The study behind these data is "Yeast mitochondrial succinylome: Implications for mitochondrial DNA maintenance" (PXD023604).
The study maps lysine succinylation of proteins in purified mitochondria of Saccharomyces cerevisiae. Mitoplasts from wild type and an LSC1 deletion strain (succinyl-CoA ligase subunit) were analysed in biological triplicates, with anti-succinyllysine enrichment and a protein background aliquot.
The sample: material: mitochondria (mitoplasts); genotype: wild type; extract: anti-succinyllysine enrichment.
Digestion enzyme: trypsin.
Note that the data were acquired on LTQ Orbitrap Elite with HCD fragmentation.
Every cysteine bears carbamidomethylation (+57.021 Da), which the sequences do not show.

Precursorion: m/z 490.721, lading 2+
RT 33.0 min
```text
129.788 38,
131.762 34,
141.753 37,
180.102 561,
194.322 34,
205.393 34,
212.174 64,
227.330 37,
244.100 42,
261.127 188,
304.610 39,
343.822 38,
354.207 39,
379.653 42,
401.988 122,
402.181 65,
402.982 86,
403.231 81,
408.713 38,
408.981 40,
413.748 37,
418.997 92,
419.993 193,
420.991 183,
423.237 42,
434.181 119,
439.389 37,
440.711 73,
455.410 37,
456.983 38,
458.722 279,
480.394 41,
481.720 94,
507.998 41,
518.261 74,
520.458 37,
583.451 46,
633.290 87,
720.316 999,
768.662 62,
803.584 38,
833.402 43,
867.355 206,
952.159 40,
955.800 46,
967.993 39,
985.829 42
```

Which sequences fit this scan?
LM[+15.9949]SDDK[+100.0160]R
Assignment confidence: 99%

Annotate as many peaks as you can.
m/z 720.32: y_5
m/z 458.72: parent-64^2
m/z 867.36: y_6
m/z 261.13: b_2
m/z 434.18: y_6^2
m/z 481.72: parent-18^2
m/z 633.29: y_4
m/z 403.23: y_2
m/z 518.26: y_3
m/z 402.18: y_6-64^2

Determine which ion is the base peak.
The signal at m/z 720.316 is annotated y_5: the last 5 residues (SDDKR), charge 1+.